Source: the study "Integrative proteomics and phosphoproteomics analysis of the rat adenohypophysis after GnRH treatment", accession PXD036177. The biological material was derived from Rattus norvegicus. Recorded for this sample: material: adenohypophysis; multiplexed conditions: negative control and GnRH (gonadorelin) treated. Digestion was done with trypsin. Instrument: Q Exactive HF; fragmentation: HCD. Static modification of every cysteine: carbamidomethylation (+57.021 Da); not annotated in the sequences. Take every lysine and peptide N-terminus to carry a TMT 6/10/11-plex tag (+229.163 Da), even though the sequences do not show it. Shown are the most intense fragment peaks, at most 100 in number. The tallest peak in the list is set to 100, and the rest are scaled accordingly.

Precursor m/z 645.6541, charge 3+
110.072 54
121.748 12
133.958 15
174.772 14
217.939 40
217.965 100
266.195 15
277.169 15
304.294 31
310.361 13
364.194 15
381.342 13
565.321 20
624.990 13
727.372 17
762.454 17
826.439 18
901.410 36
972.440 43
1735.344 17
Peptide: HVM(ox)NVHASGDASHTAR
Certainty: 0.90
Modifications: oxidation on M3
Theoretical neutral mass: 1933.9380 Da
Share of listed intensity explained: 35%
Bonds covered: 4 of 15
Residues the ladder does not order: H1-N4, S8-R16
Matched peaks: H immonium (110.07), b4++ (364.19), b4 (727.37), b5 (826.44), y9 (901.41), y10 (972.44)